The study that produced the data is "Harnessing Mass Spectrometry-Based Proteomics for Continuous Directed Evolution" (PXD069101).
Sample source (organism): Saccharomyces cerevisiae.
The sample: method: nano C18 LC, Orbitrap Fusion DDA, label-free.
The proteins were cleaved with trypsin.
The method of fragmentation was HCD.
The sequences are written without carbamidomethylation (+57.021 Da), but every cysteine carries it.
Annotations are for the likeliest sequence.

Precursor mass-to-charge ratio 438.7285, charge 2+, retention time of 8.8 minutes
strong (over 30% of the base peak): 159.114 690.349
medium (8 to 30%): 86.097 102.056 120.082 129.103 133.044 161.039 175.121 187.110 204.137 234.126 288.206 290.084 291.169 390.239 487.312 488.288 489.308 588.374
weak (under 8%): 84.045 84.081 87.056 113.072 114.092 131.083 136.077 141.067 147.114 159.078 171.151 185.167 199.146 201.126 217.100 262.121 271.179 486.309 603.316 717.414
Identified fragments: 175.121: y1; 288.206: y2; 488.288: y4; 603.316: y5; 690.349: y6; 187.110: b2; 271.179: y2-17; 159.114: a2; 84.045: imm(E-18); 86.097: imm(L/I); 102.056: imm(E)
Sequences that fit:
1. SVSDAELR, 99%
Mods: none | Formula: C35H61N11O15 | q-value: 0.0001 | Neutral mass: 875.442 Da